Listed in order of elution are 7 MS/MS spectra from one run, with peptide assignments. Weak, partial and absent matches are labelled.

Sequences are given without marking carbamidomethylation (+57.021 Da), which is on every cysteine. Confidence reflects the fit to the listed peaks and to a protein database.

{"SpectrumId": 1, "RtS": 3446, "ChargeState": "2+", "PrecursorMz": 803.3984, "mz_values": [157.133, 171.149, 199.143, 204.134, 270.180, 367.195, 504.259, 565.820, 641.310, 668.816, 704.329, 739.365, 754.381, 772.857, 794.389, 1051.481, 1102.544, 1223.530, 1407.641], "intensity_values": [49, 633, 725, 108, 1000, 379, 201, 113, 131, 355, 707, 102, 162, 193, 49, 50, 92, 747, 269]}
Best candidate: VVAIGDCHLHHYGK - tentative / VVAIDGCHLHHYGK - tentative
Another sequence also explains some of the peaks.
Peak assignments (best match): {"y2": 204.13, "y3": 367.20, "y4": 504.26, "y5": 641.31, "y8": 1051.48, "y10": 1223.53, "y11++": 668.82, "y12": 1407.64, "y12++": 704.33, "b2": 199.14, "b3": 270.18, "b10": 1102.54, "a2": 171.15, "p-H2O++": 794.39}

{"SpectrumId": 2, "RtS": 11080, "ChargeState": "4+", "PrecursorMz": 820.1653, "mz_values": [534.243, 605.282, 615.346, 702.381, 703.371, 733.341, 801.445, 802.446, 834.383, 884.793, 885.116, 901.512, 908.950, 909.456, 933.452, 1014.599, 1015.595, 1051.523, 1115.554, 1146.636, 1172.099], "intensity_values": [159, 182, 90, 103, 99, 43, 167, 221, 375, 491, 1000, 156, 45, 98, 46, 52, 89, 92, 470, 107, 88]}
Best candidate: SNLQVDHPRLELIEGDVADAGLVTQAAAGCR picked at isotope +2 - fairly confident
Share of listed intensity explained: 38%; Species: Pseudomonas putida
Peak assignments: {"y5": 534.24, "y6": 605.28, "y7": 733.34, "y8": 834.38, "y9": 933.45, "b16++": 908.95, "b19++": 1051.52, "b21++": 1115.55, "b22++": 1172.10, "b16++ M+1": 909.46}

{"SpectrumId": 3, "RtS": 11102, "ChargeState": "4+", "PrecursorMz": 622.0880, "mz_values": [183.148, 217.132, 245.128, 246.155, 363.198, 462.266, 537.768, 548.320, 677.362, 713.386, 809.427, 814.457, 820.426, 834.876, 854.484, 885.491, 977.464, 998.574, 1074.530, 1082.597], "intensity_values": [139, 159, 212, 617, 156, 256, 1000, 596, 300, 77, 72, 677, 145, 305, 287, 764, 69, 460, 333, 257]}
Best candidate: LIRPGM[+15.9949]SVIDLGAAPGGWSQVTSR picked at isotope +1 - doubtful / IIRPGM[+15.9949]SVIDLGAAPGGWSQVTSR picked at isotope +1 - doubtful
The sequence fits with Ile and with Leu.
Peak assignments (best match): {"y3": 363.20, "y4": 462.27, "y6": 677.36, "y10": 1074.53, "y10++": 537.77}

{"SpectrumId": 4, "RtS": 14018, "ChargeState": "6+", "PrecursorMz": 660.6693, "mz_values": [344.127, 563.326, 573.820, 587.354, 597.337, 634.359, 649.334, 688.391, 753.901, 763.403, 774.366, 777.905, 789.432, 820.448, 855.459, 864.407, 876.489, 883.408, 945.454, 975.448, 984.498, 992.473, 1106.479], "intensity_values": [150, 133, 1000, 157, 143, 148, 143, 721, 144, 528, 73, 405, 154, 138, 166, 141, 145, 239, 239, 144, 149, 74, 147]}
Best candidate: AKVSLVHIVEPMAMAFGGDVPMDLSQLQQQQFDQAK picked at isotope +2 - tentative
Peak assignments: {"y7": 864.41, "y8": 992.47, "b11++": 587.35, "b13++": 688.39, "b14++": 753.90, "b15++": 789.43, "y8-NH3": 975.45, "internal PMD": 344.13}

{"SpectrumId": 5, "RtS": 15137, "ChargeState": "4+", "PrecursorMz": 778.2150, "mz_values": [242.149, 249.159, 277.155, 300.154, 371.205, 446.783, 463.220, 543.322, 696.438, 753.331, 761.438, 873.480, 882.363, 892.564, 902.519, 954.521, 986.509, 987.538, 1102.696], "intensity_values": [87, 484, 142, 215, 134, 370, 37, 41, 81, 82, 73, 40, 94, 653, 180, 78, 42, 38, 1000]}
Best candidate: YLGELLQGLPRPALLGQSVPLPVLLVHSK picked at isotope +2 - fairly confident
Share of listed intensity explained: 86%; Species: Pseudomonas putida
Peak assignments: {"y3": 371.21, "y6": 696.44, "y8": 892.56, "y8++": 446.78, "y10": 1102.70, "b2": 277.16, "b4": 463.22, "b9": 987.54, "b14++": 761.44, "a2": 249.16, "internal LQ": 242.15, "internal LGE": 300.15}

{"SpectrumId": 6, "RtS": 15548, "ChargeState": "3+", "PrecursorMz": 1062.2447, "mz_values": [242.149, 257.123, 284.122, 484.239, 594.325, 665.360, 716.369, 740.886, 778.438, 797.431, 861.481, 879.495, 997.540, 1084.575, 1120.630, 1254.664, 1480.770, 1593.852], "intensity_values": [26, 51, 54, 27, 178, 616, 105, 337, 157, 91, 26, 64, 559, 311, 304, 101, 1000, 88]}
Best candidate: QLIQQ[-17.0265]ALTQLVTDGVLPEGLSPAIQVENAR - doubtful / QLIQ[-17.0265]QALTQLVTDGVLPEGLSPAIQVENAR - doubtful / Q[-17.0265]LIQQALTQLVTDGVLPEGLSPAIQVENAR - doubtful
Positional isomers that this scan does not fully resolve.
Peak assignments (best match): {"y6": 716.37, "y9": 997.54, "y10": 1084.58, "y12": 1254.66, "y14": 1480.77, "y14++": 740.89, "y15": 1593.85, "y15++": 797.43, "b2": 242.15, "b5": 594.33, "b6": 665.36, "b7": 778.44, "b8": 879.50, "b10": 1120.63, "b8-H2O": 861.48, "internal PEG": 284.12, "internal PEGLS": 484.24}

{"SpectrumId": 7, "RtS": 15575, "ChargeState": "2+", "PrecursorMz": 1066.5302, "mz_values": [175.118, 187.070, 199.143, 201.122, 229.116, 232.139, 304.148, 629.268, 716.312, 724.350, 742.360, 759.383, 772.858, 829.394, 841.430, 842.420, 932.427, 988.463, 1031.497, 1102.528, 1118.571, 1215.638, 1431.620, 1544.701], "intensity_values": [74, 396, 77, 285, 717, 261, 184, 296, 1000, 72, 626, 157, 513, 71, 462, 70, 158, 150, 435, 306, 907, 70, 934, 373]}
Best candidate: VDGEDLLVM[+15.9949]AENEILAVVEG picked at isotope +1 - fairly confident
Share of listed intensity explained: 53%; Species: Pseudomonas putida
Peak assignments: {"y3": 304.15, "b6": 629.27, "b7": 742.36, "b8": 841.43, "b9": 988.46, "b13": 1431.62, "b14": 1544.70, "y2-H2O": 187.07, "b7-H2O": 724.35, "internal VV": 199.14, "internal DL-CO": 201.12, "internal DL": 229.12}

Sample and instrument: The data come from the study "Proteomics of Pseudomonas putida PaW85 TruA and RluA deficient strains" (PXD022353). Organism(s): Pseudomonas putida KT2440. Recorded for this sample: strain: PaW85 (KT2440 isogenic); material: whole cells; genotype: rluA deletion; medium: M9 glucose + casamino acids; time: mid-log phase. Enzyme: trypsin. The spectra were recorded on LTQ Orbitrap XL.